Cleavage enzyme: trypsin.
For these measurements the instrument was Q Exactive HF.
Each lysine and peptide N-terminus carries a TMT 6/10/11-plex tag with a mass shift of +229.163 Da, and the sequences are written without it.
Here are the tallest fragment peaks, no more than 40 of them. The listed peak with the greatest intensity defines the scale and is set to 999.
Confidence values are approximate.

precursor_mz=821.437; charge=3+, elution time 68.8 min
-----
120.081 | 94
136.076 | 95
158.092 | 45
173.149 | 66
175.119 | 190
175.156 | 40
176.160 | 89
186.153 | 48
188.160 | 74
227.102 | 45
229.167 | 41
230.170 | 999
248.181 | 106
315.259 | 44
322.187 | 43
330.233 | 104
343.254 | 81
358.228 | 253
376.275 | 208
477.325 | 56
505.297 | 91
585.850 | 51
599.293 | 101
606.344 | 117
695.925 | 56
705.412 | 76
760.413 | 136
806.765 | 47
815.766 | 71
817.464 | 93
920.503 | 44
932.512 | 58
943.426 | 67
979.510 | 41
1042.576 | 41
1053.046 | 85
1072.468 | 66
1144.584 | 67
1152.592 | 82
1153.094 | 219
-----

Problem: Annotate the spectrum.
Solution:
175.119: y1
322.187: y2
599.293: y4
943.426: y7
1072.468: y8
979.510: y14(2+)
1053.046: y15(2+)
358.228: b1
505.297: b2
606.344: b3
705.412: b4
920.503: b6
695.925: b8(2+)
817.464: b10(2+)
932.512: b12(2+)
158.092: y1-NH3
330.233: a1
815.766: p-NH3(3+)
120.081: imm. F
136.076: imm. Y
230.170: intact tag

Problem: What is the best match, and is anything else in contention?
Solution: QFTVTNLKENTEYNFR
Match confidence: near certain, 99%

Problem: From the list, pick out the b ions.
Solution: b1, b2, b3, b4, b6, b8, b10 and b12.

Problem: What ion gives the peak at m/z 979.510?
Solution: m/z 979.510 is due to y14(2+), that is, the last 14 residues (TVTNLKENTEYNFR), charge 2+.

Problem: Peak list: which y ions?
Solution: y1, y2, y4, y7, y8, y14 and y15.